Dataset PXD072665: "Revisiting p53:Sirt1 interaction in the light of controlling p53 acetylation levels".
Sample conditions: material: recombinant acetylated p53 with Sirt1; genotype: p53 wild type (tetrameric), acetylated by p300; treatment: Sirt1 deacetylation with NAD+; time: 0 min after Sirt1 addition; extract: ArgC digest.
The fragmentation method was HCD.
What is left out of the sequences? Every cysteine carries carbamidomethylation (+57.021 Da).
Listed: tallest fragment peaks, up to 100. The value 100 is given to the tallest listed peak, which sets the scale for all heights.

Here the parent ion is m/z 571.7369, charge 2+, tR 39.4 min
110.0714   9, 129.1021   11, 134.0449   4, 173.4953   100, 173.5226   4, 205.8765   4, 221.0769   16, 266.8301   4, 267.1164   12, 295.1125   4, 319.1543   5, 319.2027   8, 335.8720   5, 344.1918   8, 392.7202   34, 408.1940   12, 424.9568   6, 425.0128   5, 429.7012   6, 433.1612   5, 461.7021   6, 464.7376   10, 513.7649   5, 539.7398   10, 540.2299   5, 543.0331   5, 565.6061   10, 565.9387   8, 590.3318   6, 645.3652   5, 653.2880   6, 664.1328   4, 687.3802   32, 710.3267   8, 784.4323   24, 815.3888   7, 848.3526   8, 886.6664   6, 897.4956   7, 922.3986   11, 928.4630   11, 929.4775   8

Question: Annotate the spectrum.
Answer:
134.0449: y1
221.0769: y2
433.1612: y4
848.3526: y8
295.1125: b2
653.2880: b5
710.3267: b6
922.3986: b8
461.7021: b8^2
267.1164: a2
539.7398: p-64^2

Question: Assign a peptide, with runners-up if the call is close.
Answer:
- M[Oxidation]FKTEGPDSD (near certain, 99%)

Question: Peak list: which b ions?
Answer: b2, b5, b6 and b8.

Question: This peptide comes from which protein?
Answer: Cellular tumor antigen p53 (TP53, P04637), residues 384 to 393.

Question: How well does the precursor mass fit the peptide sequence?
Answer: The m/z calculates to 571.7372, so the error is -0.4 ppm.